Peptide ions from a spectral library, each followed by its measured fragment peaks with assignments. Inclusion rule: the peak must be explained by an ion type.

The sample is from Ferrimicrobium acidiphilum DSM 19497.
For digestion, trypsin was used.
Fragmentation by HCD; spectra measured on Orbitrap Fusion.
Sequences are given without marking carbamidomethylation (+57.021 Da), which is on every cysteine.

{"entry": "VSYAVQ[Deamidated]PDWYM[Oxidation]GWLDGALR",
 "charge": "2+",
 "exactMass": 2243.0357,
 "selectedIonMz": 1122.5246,
 "masses": [235.107, 322.140, 332.161, 350.172, 393.214, 403.199, 416.262, 421.208, 520.278, 531.292, 644.373, 649.321, 798.373, 887.475, 1034.512, 1133.583, 1197.574, 1383.657, 1531.732, 1595.731, 1596.735, 1660.772, 1724.774, 1725.777, 1823.850],
 "heights": [7, 15, 19, 8, 7, 7, 29, 35, 7, 8, 8, 6, 17, 17, 12, 7, 13, 16, 55, 77, 100, 16, 18, 26, 7],
 "annotation": ["YA internal", "SYA internal", "b3-H2O", "b3", "a4", "b4-H2O", "y4", "b4", "b5", "y5", "y6", "b6", "y13^2+", "y8", "y9", "y10-CH4SO", "y10", "y11", "y13-CH4SO", "y13", "y13 isotope", "y14-CH4SO", "y14", "y14 isotope", "y15"]}
ID confidence: firm

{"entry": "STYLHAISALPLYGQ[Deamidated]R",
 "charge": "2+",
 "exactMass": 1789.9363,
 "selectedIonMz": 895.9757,
 "masses": [334.138, 574.295, 602.293, 663.866, 673.330, 734.385, 786.415, 847.461, 886.959, 887.472, 918.513, 944.496, 1005.534, 1057.568, 1118.619, 1189.653, 1326.717],
 "heights": [28, 15, 38, 55, 61, 48, 32, 14, 18, 38, 25, 14, 100, 21, 81, 91, 47],
 "annotation": ["b3-H2O", "a5", "b5", "y12^2+", "b6", "y6", "b7", "y7", "precursor-H2O^2+", "precursor-NH3^2+", "y8", "b9", "y9", "b10", "y10", "y11", "y12"]}
ID confidence: good

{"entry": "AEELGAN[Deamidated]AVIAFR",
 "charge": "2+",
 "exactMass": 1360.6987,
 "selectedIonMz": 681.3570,
 "masses": [173.092, 175.119, 201.087, 215.139, 225.123, 243.134, 259.093, 312.119, 322.188, 330.130, 354.166, 372.178, 393.225, 415.219, 443.214, 482.227, 500.237, 506.309, 571.272, 605.377, 672.351, 676.415, 774.418, 791.441, 862.478, 919.500, 1032.584, 1143.617, 1161.625],
 "heights": [16, 4, 39, 6, 2, 3, 3, 2, 4, 35, 2, 2, 9, 2, 3, 2, 3, 11, 2, 16, 2, 26, 3, 55, 27, 100, 30, 3, 11],
 "annotation": ["a2", "y1", "b2", "EL-CO internal", "EL-H2O internal", "EL internal", "EE internal", "b3-H2O", "y2", "b3", "EEL-H2O internal", "EEL internal", "y3", "a4", "b4", "b5-H2O", "b5", "y4", "b6", "y5", "precursor-H2O^2+", "y6", "y7-NH3", "y7", "y8", "y9", "y10", "y11-H2O", "y11"]}
ID confidence: firm